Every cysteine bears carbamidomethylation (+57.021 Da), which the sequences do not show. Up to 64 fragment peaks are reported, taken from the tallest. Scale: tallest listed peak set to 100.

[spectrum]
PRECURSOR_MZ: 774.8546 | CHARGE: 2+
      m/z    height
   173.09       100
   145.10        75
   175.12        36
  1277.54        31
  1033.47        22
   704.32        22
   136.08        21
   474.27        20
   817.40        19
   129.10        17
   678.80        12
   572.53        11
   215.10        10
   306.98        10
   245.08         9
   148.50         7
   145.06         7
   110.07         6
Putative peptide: TAVDETDIDDAIDR
P(correct): 0.99
Molecular formula: C62H101N17O29
Monoisotopic mass: 1547.6951 Da
Precursor mass error: -0.3 ppm
Share of listed intensity explained: 79%
Neutral mass: 1547.695 Da
Residues the ladder does not order: T1-A2, D4-E5, T6-D7, A11-D13
Assigned peaks:
- 173.09: b2
- 145.10: a2
- 175.12: y1
- 1277.54: y11
- 1033.47: y9
- 704.32: y6
- 474.27: y4
- 817.40: y7
- 215.10: int VD
- 245.08: int DE

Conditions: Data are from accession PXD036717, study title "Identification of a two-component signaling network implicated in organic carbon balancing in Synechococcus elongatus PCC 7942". Sample source (organism): Synechococcus elongatus PCC 7942 = FACHB-805. Experimental condition: strain: PCC 7942; material: cells; genotype: sucrose export strain (CscB-SPS); extract: streptavidin-enriched biotinylated proteins; comparison: RpaA-APEX2 bait versus parent strain without fusion. Proteins were digested with trypsin. Acquisition was done on Q Exactive. Fragment m/z values are singly charged equivalents where a charge could be assigned, and as recorded otherwise.